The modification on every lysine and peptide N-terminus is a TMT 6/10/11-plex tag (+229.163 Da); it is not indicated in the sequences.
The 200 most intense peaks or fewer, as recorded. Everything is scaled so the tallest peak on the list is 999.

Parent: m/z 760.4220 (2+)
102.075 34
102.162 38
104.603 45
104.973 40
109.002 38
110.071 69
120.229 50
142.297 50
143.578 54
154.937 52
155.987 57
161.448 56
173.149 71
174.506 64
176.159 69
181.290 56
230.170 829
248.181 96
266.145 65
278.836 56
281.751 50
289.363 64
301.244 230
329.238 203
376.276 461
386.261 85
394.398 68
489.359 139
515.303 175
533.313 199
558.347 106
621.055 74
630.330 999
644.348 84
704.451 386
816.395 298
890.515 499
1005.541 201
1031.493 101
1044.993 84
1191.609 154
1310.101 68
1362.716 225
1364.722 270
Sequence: VGEN(deam)ADSQIK
Match probability: 99%
Also possible: nothing close
Elemental formula: C59[13C]8H112N14[15N]2O23
Precursor error: -0.1 ppm
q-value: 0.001
Observed mass: 1518.829 Da
Order not fixed by the main ion series: A5-D6, S7-Q8
Ion assignments: 230.170 is whole tag | 301.244 is a1 | 329.238 is b1 | 376.276 is y1 | 386.261 is b2 | 489.359 is y2 | 515.303 is b3 | 630.330 is b4 | 704.451 is y4 | 816.395 is b6 | 890.515 is y6 | 1005.541 is y7 | 1031.493 is b8 | 1191.609 is y9

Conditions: Species sampled: Canis lupus familiaris. The enzyme used for digestion was trypsin. The spectra were recorded on Orbitrap Fusion Lumos.